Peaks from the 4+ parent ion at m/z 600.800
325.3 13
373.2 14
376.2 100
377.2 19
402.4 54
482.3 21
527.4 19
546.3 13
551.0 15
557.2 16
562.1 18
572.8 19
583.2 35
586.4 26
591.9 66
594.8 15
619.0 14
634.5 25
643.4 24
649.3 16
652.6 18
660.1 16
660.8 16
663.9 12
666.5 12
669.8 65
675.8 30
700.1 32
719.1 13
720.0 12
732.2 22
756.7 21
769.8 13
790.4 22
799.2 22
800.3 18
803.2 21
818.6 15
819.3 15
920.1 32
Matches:
1) (tmt)-FLELAC(cam)DSQEDVDSWK(tmt): confident
Molecular formula: C100[13C]8H164N22[15N]2O35S
Calculated monoisotopic mass: 2399.1721 Da
Share of listed intensity explained: 32%
Bonds covered: 8 of 15
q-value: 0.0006
From protein: Dynamin-3 (Dnm3, Q8BZ98)
Observed mass: 2399.171 Da
Order not fixed by the main ion series: F1-E3, D7-S8, Q9-D13
Ion assignments: y3(2+) (325.3) | y1 (376.2) | y2 (562.1) | b8(2+) (583.2) | b3 (619.0) | y3 (649.3) | y10(2+) (719.1) | b4 (732.2) | y11(2+) (799.2) | b5 (803.2) | b14(2+) (920.1)

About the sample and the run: Taxon: Mus musculus. Digestion: trypsin. Fragmentation by CID. Fragment tolerance: 0.5 m/z.